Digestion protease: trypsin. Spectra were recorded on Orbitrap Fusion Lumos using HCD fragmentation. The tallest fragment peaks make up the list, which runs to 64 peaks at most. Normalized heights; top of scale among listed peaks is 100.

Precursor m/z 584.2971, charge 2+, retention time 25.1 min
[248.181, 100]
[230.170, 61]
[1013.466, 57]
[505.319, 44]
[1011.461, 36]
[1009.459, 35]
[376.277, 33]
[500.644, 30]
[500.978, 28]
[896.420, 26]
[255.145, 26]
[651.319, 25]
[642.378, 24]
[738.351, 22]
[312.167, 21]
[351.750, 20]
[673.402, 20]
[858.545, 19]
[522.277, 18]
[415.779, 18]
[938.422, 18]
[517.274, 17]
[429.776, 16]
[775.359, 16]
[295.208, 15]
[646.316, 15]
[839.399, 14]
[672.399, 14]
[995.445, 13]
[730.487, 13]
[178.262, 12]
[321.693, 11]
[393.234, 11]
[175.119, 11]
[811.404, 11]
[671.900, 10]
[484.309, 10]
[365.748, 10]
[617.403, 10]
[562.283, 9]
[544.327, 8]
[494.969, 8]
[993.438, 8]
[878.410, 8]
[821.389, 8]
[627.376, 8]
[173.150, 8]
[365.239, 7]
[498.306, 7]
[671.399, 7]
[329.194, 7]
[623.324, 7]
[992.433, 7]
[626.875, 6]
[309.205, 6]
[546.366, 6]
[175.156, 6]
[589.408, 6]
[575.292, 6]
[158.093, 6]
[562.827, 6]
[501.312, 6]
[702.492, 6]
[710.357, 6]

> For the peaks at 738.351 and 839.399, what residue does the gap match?
Spacing 101.048 -> threonine (T), residue mass 101.048.

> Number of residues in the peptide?
Length: 8 residues.

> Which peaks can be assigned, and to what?
175.12 y1, 329.19 y3, 517.27 y5, 646.32 y6, 775.36 y7, 393.23 b1, 522.28 b2, 651.32 b3, 738.35 b4, 839.40 b5, 896.42 b6, 158.09 y1-NH3, 255.15 y2-NH3, 312.17 y3-NH3, 821.39 b5-H2O, 878.41 b6-H2O, 365.24 a1, 623.32 a3, 710.36 a4, 811.40 a5, 575.29 precursor-H2O++, 230.17 tag ion

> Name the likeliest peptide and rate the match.
(tmt)-YEESTGPR (confident)

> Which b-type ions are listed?
b1, b2, b3, b4, b5 and b6.

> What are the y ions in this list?
y1, y3, y5, y6 and y7.